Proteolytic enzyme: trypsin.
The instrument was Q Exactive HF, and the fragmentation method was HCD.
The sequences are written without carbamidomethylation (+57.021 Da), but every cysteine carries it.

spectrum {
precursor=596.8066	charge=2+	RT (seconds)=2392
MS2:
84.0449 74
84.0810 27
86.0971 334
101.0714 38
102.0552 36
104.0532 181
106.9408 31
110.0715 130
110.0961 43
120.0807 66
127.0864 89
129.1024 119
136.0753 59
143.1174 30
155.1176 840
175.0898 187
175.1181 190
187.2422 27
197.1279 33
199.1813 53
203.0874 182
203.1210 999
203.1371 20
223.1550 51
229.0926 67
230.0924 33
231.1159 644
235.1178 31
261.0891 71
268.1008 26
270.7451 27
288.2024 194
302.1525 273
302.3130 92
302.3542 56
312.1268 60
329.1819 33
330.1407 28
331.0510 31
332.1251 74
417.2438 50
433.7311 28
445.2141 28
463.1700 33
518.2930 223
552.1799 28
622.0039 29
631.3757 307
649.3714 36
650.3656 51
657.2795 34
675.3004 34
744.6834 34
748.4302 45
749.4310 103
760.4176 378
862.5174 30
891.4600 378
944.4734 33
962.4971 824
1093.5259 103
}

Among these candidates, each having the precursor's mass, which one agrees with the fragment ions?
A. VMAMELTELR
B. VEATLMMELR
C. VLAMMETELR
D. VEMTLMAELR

A - VMAMELTELR. Matches (b and y ions) = 11 for A, 4 for B, 5 for C and 4 for D.

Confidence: 0.99
Explained peaks: [(84.0449, "Imm-E-H2O"), (86.0971, "Imm-L/I"), (102.0552, "Imm-E"), (104.0532, "Imm-M"), (175.1181, "y1"), (203.1210, "a2"), (231.1159, "b2"), (261.0891, "int. ME"), (288.2024, "y2"), (302.1525, "b3"), (332.1251, "int. AME"), (417.2438, "y3"), (445.2141, "int. AMEL"), (463.1700, "int. MAME"), (518.2930, "y4"), (631.3757, "y5"), (760.4176, "y6"), (891.4600, "y7"), (944.4734, "y8-H2O"), (962.4971, "y8"), (1093.5259, "y9")]